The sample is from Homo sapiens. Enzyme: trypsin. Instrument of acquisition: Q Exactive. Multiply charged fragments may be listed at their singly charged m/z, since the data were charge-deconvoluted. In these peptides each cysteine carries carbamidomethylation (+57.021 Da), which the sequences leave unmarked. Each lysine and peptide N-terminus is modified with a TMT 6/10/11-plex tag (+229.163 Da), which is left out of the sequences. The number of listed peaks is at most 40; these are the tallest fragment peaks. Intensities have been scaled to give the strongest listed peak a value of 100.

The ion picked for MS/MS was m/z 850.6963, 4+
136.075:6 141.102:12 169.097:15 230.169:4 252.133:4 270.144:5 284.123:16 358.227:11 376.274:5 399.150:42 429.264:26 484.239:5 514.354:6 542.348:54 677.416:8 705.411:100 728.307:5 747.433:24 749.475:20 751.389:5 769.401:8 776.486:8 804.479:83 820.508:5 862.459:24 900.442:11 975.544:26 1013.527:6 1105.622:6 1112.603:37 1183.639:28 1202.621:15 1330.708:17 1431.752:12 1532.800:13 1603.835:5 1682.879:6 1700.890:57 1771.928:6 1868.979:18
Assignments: 136.075 is imm. Y, 141.102 is internal PA-CO, 169.097 is internal PA, 230.169 is tag ion, 252.133 is internal PAT-H2O, 270.144 is internal PAT, 284.123 is internal PAD, 358.227 is b1, 399.150 is internal PADD, 429.264 is b2, 514.354 is a3, 542.348 is b3, 677.416 is a4, 705.411 is b4, 747.433 is y7, 776.486 is a5, 804.479 is b5, 862.459 is y8, 975.544 is y9, 1112.603 is y10, 1183.639 is y11, 1202.621 is b9, 1330.708 is y12, 1431.752 is y13, 1532.800 is y14, 1603.835 is y15, 1700.890 is y16, 1771.928 is y17, 1868.979 is y18
Suggested sequence: QAIYVPADDLTDPAPATTFAHLDATTVLSR, 99%
Calculated monoisotopic mass: 3398.7561 Da | Precursor error: +0.0 ppm | Explained intensity: 89% | Backbone bonds with an ion: 18 of 29 | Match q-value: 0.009 | Source protein: ATP synthase F(1) complex subunit beta, mitochondrial (ATP5F1B, P06576) | Location: 358-387 | Protein's organism: Homo sapiens | Observed mass: 3398.756 Da | Cleavage: one end was not made by the enzyme